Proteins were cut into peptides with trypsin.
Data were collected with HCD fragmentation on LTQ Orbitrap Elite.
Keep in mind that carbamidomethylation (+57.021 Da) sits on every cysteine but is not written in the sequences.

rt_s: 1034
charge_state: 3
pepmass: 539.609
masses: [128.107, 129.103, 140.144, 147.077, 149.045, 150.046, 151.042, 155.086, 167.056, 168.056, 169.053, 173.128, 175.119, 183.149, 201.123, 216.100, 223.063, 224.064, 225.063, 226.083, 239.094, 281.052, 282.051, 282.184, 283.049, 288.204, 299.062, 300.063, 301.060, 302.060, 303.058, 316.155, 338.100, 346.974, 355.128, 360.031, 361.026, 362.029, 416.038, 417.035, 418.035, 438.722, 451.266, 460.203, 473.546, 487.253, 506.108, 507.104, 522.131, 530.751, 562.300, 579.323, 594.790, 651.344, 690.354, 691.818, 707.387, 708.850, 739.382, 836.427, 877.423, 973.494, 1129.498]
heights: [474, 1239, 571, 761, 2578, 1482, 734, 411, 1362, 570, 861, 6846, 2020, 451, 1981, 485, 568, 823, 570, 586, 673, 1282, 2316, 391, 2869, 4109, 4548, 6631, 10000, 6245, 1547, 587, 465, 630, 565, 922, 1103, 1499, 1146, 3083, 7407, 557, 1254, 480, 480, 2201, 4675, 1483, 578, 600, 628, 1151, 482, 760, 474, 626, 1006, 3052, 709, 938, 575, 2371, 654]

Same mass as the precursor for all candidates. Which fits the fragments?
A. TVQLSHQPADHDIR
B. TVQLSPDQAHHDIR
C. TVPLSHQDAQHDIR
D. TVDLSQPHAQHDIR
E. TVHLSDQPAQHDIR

Choose D, TVDLSQPHAQHDIR. The b and y ions that match come to 4 for A, 5 for B, 5 for C, 11 for D and 7 for E.

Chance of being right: 99%
Ions assigned: 173.13 a(2); 175.12 y(1); 201.12 b(2); 288.20 y(2); 316.16 b(3); 438.72 y(7)++; 487.25 y(8)++; 530.75 b(10)-NH3++; 594.79 y(10)++; 651.34 y(11)++; 708.85 y(12)++; 739.38 y(6); 973.49 y(8)